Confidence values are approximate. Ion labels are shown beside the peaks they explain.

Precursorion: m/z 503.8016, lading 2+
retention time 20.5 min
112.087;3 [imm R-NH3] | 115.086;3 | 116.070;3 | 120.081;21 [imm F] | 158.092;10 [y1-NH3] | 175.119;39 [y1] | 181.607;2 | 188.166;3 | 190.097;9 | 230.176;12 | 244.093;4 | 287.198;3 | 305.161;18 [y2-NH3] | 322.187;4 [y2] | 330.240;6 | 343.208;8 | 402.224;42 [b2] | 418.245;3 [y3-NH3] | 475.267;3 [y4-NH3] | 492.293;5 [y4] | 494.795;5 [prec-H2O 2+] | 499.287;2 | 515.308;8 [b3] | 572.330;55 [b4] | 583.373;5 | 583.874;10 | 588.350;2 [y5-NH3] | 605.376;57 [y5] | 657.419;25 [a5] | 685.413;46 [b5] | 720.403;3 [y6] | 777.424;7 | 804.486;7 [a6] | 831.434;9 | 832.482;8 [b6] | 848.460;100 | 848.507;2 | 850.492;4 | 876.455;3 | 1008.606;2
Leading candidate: (+229.16)-GDIGLFR
Reliability: very high
Precursor error: +7.6 ppm
Bond coverage: 6 of 6
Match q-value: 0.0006
Specificity: one end was not made by the enzyme
Order taken from the database: none

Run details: The material is from Escherichia coli. Sample conditions: strain: DH5-alpha; material: cell lysate digest; medium: LB broth. enzyme=trypsin. The instrument was Orbitrap Fusion, and the fragmentation method was HCD.